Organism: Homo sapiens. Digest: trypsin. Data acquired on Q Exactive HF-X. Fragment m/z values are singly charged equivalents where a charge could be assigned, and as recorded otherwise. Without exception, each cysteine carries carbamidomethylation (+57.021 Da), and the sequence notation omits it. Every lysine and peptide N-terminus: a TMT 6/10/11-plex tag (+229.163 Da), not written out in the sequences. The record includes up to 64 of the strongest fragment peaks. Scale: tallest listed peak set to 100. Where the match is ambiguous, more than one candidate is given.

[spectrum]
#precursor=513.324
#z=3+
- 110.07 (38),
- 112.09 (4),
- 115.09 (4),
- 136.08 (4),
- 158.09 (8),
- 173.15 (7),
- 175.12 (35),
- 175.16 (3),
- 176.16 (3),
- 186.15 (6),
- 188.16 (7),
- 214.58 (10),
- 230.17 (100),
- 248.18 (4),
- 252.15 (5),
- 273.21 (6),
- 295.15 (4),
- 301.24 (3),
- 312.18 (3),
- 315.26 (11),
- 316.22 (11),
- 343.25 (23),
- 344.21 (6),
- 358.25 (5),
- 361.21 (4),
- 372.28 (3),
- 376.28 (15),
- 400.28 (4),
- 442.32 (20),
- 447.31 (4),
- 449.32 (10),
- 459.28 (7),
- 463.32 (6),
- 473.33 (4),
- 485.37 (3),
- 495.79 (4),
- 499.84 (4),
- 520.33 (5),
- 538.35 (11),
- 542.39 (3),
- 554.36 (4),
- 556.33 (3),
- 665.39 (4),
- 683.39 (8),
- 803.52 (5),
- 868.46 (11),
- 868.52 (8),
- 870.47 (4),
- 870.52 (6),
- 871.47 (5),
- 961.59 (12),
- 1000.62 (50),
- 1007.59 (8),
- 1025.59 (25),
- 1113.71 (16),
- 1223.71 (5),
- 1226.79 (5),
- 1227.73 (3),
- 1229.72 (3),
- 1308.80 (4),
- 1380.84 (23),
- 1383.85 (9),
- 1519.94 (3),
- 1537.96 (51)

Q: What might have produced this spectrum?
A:
#1 GIKQDLIHR, secure

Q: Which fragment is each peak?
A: 230.17 intact tag | 1537.96 precursor+ | 1000.62 b5+ | 110.07 imm(H) | 175.12 y1+ | 1113.71 b6+ | 538.35 y4+ | 158.09 y1-NH3+ | 1226.79 b7+ | 295.15 y2-NH3+ | 112.09 imm(R-NH3) | 400.28 b2+ | 372.28 a2+ | 312.18 y2+

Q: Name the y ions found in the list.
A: y1, y2 and y4.

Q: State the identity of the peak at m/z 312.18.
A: The peak at m/z 312.18 is assigned to y2+, which represents the last 2 residues (HR), charge 1+.

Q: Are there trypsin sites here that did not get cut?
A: n = 1; after K3.

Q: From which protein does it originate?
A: SAP domain-containing ribonucleoprotein (SARNP, P82979), residues 29 to 37.